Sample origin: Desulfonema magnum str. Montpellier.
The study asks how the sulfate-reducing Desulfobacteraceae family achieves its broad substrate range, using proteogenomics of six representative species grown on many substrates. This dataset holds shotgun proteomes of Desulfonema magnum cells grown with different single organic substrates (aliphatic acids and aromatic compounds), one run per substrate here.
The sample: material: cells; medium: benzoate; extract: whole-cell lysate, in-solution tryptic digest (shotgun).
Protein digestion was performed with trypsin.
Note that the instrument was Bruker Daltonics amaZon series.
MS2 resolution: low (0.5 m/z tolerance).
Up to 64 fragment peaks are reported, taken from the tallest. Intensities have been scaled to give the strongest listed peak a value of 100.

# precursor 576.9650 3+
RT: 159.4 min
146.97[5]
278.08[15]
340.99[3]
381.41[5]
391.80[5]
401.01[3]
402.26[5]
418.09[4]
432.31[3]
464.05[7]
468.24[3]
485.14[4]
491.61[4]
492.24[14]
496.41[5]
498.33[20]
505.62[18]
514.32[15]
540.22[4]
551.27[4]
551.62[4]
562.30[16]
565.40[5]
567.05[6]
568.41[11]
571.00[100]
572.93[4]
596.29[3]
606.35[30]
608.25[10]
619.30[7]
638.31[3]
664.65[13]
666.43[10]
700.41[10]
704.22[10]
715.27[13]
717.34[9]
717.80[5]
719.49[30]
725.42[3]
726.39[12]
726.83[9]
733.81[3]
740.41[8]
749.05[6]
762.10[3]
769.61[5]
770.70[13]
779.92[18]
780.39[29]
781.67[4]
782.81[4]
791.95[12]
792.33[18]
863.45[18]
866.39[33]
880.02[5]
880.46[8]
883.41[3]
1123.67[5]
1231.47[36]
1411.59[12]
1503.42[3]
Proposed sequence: AVEVVSDYFLNTLMK
Estimated confidence: 99%
Close rivals: n/a
Modified residues: none | Monoisotopic mass: 1727.8804 Da | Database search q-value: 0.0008 | Protein's organism: Desulfonema magnum | Stretches of unproven order: A1-V2, T12-L13
Ion assignments:
146.97 → y1
278.08 → y2
492.24 → y4
606.35 → y5
719.49 → y6
866.39 → y7
572.93 → y9^2
1231.47 → y10
715.27 → y12^2
780.39 → y13^2
498.33 → b5
700.41 → b7
863.45 → b8
432.31 → b8^2
505.62 → b9^2
1123.67 → b10
562.30 → b10^2
619.30 → b11^2
726.39 → b13^2
792.33 → b14^2
717.34 → b13-18^2
782.81 → b14-18^2
571.00 → prec-18^3